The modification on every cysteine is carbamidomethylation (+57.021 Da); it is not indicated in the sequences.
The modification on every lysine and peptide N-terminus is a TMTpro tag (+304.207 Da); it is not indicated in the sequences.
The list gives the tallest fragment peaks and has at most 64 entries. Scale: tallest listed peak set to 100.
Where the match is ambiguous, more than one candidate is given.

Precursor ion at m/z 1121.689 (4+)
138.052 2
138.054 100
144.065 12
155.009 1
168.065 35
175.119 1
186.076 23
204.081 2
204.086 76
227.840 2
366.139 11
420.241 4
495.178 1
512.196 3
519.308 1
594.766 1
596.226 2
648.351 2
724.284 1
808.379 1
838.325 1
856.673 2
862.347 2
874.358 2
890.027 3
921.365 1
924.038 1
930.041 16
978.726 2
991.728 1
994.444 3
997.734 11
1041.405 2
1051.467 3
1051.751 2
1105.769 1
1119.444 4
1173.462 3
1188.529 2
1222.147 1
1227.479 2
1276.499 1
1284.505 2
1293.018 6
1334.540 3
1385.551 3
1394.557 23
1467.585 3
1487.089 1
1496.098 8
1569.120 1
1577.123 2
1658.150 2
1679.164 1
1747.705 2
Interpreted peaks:
- y1 +R, 175.119
- y3 +CC, 495.178
- y4 +T, 596.226
- y5 +Q, 724.284
- y6 +N, 838.325
- b1 +D, 420.241
- b2 +V, 519.308
- b3 +E, 648.351
- b4 +C, 808.379
- b6 +GE, 994.444
- b7 +G, 1051.467
- b8 +H, 1188.529
- b8++, 594.766
- b12, 1747.705
- b12++, 874.358
- HexNAc fragment oxonium, 138.054
- HexNAc fragment oxonium, 144.065
- HexNAc-2H2O oxonium, 168.065
- HexNAc-H2O oxonium, 186.076
- HexNAc oxonium, 204.086
- HexHexNAc oxonium, 366.139
- HexHexNAcFuc oxonium, 512.196
- Y0+++, 862.347
- Y1+++, 930.041
- Y1+Fuc+++, 978.726
- Y2+++, 997.734
- Y3+++, 1051.751
- Y4+++, 1105.769
- Y0++, 1293.018
- Y1++, 1394.557
- Y1+Fuc++, 1467.585
- Y2++, 1496.098
- Y2+Fuc++, 1569.120
- Y3++, 1577.123
- Y4++, 1658.150
Peptide: DVECGEGHFCHDNQTCCR, glycosylated (about 1899 Da of glycan, composition uncertain) [0.90]

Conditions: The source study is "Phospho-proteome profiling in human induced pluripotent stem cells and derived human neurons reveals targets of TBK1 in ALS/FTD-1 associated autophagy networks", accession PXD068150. organism=Homo sapiens. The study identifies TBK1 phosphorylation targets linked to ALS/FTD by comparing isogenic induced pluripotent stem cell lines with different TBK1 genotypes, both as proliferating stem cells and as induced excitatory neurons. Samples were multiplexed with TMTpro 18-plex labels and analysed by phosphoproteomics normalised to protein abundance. Experimental condition: method: TMTpro 18-plex, Orbitrap HCD MS2. Proteins were proteolysed with trypsin. The method of fragmentation was HCD.